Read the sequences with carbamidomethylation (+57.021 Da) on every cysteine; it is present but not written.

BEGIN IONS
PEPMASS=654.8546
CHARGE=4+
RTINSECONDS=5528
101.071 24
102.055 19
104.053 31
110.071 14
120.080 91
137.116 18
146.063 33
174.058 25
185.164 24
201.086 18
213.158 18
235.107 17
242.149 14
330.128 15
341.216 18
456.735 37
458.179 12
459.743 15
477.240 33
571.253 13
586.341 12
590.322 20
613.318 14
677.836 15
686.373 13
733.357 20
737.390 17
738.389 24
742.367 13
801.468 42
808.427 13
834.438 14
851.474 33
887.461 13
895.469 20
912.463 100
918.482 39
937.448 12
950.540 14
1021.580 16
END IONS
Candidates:
1. LVQWGPGLVALQEAEIPEHFGAVR (0.90)
Modified residues: none
Formula: C121H186N32O33
Monoisotopic mass: 2615.3860 Da
Precursor mass error: +1.3 ppm
Organism: Homo sapiens
Assigned peaks: 101.071 imm. Q, 102.055 imm. E, 110.071 imm. H, 120.080 imm. F, 185.164 a2, 201.086 int(EA), 213.158 b2, 242.149 int(LQ), 330.128 int(EAE), 341.216 b3, 456.735 y8^2, 477.240 int(IPEH), 613.318 y11^2, 677.836 y12^2, 686.373 y6, 733.357 y13-NH3^2, 738.389 b7, 834.438 b8-NH3, 851.474 b8, 912.463 y8, 950.540 b9, 1021.580 b10

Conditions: Derived from Homo sapiens. Sample details: extract: whole proteome; method: triplex SILAC (light/medium/heavy), basic reversed-phase fractionation, Q Exactive; silac mix: light lenalidomide 1 uM, medium lenalidomide 10 uM, heavy DMSO; fraction: 23. Protease: trypsin. Precursor fragmentation: HCD.